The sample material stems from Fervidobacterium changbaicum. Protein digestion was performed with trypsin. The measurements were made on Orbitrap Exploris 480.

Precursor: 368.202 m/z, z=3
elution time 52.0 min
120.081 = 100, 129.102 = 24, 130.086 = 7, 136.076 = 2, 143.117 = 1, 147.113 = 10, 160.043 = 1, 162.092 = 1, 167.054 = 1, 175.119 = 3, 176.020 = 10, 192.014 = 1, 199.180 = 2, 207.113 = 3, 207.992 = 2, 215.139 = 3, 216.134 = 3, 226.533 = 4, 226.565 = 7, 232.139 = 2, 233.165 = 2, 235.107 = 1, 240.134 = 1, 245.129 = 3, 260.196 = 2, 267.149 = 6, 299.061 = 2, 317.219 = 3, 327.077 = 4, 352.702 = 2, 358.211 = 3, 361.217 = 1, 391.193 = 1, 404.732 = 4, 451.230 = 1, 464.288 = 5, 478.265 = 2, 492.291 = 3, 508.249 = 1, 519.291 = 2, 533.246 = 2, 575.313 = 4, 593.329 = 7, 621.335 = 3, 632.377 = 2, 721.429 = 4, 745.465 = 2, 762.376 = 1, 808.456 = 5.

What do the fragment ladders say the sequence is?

Since the precursor at m/z 368.202 has charge 3+, its neutral mass is 1101.584 Da.

y ladder, read from the C-terminal end, beginning with water plus a proton (19.018):
y1 147.113: +128.095 = K
y2 260.196: +113.083 = L/I
y3 317.219: +57.023 = G
y4 464.288: +147.069 = F
y5 593.329: +129.041 = E
y6 721.429: +128.100 = K
y7 808.456: +87.027 = S
From the last y ion to the intact peptide (MH+): 294.14 = a gap consistent with F + F

Partial sequence: {294.14}SKEFGLK. Each L may be isoleucine.

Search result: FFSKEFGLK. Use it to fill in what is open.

294.14: FF, 294.137 by calculation
The whole peptide comes to 1101.586 Da, against 1101.584 measured.

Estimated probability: 99%
Ions assigned:
Imm-F: 120.081
y1-H2O: 129.102
y1-NH3: 130.086
y1: 147.113
FS-CO internal: 207.113
SK internal: 216.134
FS internal: 235.107
y2: 260.196
a2: 267.149
y3: 317.219
y6-NH3 2+: 352.702
y6 2+: 361.217
y7 2+: 404.732
y4: 464.288
y8 2+: 478.265
y5-H2O: 575.313
y5: 593.329
y6: 721.429
y7: 808.456